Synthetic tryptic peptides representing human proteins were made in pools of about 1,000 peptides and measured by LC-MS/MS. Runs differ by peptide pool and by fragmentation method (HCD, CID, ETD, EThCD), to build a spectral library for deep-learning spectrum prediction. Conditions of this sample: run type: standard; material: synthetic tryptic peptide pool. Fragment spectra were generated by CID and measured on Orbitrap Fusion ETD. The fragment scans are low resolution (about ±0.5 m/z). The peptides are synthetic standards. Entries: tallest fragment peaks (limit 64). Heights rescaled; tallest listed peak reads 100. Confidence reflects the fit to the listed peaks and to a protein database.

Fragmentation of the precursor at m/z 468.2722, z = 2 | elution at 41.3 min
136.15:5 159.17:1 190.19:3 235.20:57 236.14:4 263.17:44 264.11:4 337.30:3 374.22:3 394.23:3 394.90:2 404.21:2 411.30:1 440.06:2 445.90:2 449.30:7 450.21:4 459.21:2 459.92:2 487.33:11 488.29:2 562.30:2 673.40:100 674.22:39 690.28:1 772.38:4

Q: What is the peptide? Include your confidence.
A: YVWINLK
Certainty: confident

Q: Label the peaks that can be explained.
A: 673.40 y5; 235.20 a2; 263.17 b2; 674.22 y5+i; 487.33 y4; 449.30 b3; 374.22 y3; 337.30 y5^2; 459.21 parent-H2O^2; 488.29 y4+i; 562.30 b4; 159.17 imm. W

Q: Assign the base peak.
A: The identity of the m/z 673.40 peak is y5: the last 5 residues (WINLK), charge 1+.